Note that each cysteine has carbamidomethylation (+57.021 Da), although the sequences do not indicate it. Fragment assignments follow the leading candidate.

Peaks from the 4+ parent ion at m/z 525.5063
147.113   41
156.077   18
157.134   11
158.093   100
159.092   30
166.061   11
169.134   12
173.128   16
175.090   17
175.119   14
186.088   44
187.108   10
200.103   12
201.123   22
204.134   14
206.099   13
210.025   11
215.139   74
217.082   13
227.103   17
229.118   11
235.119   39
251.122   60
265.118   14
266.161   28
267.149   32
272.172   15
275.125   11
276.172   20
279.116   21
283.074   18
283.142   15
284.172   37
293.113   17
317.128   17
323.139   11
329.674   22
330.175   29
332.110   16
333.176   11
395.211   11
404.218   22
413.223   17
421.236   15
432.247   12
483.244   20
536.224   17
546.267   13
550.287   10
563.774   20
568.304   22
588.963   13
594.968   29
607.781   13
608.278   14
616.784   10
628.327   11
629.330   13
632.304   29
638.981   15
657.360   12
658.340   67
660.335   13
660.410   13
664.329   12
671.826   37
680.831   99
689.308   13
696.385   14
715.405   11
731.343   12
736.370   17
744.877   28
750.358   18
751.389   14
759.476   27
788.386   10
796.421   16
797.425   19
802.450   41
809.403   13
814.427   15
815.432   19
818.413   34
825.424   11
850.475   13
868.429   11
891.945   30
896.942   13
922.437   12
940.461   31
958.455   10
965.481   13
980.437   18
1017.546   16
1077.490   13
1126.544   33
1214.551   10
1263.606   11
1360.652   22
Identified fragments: 147.113 y1, 284.172 y2, 421.236 y3, 568.304 y4, 696.385 y5, 413.223 y6++, 940.461 y7, 1126.544 y8, 563.774 y8++, 1263.606 y9, 632.304 y9++, 1360.652 y10, 680.831 y10++, 744.877 y11++, 818.413 y12++, 891.945 y13++, 594.968 y13+++, 186.088 b2, 317.128 b3, 266.161 y2-H2O, 267.149 y2-NH3, 550.287 y4-H2O, 404.218 y6-H2O++, 671.826 y10-H2O++, 736.370 y11-NH3++, 809.403 y12-H2O++, 158.093 a2, 235.119 internal-PH, 251.122 internal-MF-CO, 275.125 internal-HH, 276.172 internal-FK, 279.116 internal-MF, 536.224 internal-PHWD, 159.092 W immonium
Putative peptide: NAMFFKPHWDEKFHHK (0.99)
Modifications: none
Chemical formula: C100H135N27O22S
Monoisotopic mass: 2097.9996 Da
Precursor error: -1.7 ppm
Intensity explained: 49%
Stretches of unproven order: N1-A2

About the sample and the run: The sample originates from Homo sapiens. Spectra were acquired by HCD fragmentation.